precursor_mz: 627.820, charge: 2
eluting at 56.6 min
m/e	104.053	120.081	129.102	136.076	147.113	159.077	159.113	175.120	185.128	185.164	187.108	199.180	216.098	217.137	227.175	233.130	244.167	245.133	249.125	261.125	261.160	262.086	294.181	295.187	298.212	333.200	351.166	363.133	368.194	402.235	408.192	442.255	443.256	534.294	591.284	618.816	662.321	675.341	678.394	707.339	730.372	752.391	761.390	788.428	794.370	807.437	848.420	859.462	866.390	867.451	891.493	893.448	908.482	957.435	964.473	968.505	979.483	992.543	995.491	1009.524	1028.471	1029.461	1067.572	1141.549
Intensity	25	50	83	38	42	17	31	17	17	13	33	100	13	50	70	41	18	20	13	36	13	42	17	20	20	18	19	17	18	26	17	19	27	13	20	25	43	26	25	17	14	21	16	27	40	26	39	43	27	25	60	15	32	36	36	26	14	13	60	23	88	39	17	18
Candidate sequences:
1. ILAYSGLM(+15.99)ENK 90%
Theoretical neutral mass: 1253.6326 Da; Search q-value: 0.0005; Protein: 2-oxoglutarate ferredoxin oxidoreductase subunit gamma (DWX27_06265, A0A3E4ILH9); Location: 21-31
Marked peaks: 199.180: a2, 1028.471: y9, 129.102: y1-H2O, 227.175: b2, 147.113: y1, 794.370: y7, 136.076: Imm-Y, 964.473: y9-CH4SO, 957.435: y8, 104.053: Imm-M, 618.816: prec-H2O 2+, 298.212: b3, 1141.549: y10, 707.339: y6, 730.372: y7-CH4SO

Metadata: Digestion was done with trypsin. Instrument: Orbitrap Exploris 480, HCD.